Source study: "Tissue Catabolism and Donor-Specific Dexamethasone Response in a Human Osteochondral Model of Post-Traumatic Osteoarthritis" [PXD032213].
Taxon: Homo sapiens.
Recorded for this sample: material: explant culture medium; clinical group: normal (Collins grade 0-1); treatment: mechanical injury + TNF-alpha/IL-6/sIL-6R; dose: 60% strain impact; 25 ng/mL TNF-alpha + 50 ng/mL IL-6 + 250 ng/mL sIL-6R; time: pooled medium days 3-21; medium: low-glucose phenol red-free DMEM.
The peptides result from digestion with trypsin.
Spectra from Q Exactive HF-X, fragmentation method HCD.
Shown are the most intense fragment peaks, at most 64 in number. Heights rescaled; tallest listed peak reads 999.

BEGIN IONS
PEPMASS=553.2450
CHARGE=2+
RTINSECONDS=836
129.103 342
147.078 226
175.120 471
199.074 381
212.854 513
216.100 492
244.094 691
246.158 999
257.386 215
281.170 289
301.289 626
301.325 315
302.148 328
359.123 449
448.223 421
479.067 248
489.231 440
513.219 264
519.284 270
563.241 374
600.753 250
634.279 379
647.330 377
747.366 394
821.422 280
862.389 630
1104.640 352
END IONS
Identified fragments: y1 at 175.12, y2 at 246.16, y4 at 448.22, y5 at 563.24, y6 at 634.28, y7 at 747.37, y8 at 862.39, b2 at 244.09, b3 at 359.12, a2 at 216.10
Possible identities:
* NEDLADSDAR (secure)
Formula: C42H68N14O21 | Precursor mass error: +6.4 ppm | Bonds covered: 7 of 9 | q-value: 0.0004 | Precursor neutral mass: 1104.475 Da